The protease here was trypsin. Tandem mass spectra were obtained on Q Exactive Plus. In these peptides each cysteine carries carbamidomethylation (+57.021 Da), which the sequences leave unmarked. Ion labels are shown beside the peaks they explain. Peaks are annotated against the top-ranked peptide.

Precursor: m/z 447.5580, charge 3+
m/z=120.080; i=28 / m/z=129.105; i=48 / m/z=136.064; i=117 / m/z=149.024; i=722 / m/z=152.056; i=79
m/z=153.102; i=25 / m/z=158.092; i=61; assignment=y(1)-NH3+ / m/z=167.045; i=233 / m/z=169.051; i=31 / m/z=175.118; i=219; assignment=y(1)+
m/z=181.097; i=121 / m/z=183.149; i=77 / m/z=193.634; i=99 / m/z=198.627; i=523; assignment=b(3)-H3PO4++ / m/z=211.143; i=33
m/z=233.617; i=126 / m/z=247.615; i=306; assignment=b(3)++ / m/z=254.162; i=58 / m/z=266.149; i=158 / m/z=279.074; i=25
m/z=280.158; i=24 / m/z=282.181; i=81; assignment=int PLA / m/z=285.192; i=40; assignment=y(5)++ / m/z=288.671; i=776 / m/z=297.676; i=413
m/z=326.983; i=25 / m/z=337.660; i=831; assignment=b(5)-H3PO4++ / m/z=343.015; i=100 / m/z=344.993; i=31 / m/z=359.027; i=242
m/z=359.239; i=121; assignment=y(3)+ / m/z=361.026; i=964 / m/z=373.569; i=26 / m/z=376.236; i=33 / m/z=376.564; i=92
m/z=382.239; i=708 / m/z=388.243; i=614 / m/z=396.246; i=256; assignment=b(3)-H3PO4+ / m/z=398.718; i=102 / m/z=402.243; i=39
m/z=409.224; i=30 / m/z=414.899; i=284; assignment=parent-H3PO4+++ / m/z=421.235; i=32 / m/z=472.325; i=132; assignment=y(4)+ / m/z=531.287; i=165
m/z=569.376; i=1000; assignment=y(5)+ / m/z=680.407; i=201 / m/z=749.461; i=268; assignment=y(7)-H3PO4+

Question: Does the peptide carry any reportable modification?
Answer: Yes. Present: phosphorylation on T3 and phosphorylation on T5.

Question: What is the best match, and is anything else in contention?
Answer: RRT(ph)PT(ph)PLALR
Match probability: 99%
Competing matches: none

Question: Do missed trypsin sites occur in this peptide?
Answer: 2 altogether: after R1 and R2.